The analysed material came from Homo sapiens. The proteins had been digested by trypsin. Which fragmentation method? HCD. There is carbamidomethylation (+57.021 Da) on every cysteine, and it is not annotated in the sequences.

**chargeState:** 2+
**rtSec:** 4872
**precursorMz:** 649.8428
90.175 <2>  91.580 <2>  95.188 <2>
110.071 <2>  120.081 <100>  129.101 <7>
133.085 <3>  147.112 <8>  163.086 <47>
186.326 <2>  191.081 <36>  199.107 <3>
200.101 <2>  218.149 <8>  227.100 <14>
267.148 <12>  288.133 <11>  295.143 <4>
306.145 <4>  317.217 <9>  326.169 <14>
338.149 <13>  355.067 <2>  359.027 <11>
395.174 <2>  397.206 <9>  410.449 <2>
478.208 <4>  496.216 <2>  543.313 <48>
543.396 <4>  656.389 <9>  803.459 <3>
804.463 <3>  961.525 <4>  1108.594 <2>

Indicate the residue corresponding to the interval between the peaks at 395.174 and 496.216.
The residue matching the gap of 101.042 is threonine (T), residue mass 101.048.

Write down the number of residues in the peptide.
11 residues.

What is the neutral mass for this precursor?
Neutral mass: 1297.671 Da; formula: (m/z − 1.00728) × 2.

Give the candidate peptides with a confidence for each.
[Carbamyl]-FFGTFLPEVAK
Match probability: 0.99

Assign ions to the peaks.
147.112 y1
218.149 y2
317.217 y3
543.313 y5
656.389 y6
803.459 y7
961.525 y9
1108.594 y10
191.081 b1
338.149 b2
395.174 b3
496.216 b4
129.101 y1-H2O
478.208 b4-H2O
163.086 a1
199.107 internal-PE-CO
227.100 internal-PE
288.133 internal-FGT-H2O
306.145 internal-FGT
326.169 internal-PEV
397.206 internal-PEVA
120.081 F immonium

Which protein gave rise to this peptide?
Bactericidal permeability-increasing protein (BPI, P17213), residues 328 to 338.

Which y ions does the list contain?
y1, y2, y3, y5, y6, y7, y9 and y10.

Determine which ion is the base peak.
Peak m/z 120.081 -> F immonium: the immonium ion of phenylalanine.

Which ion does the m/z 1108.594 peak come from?
m/z 1108.594 is y10: the last 10 residues (FGTFLPEVAK), charge 1+.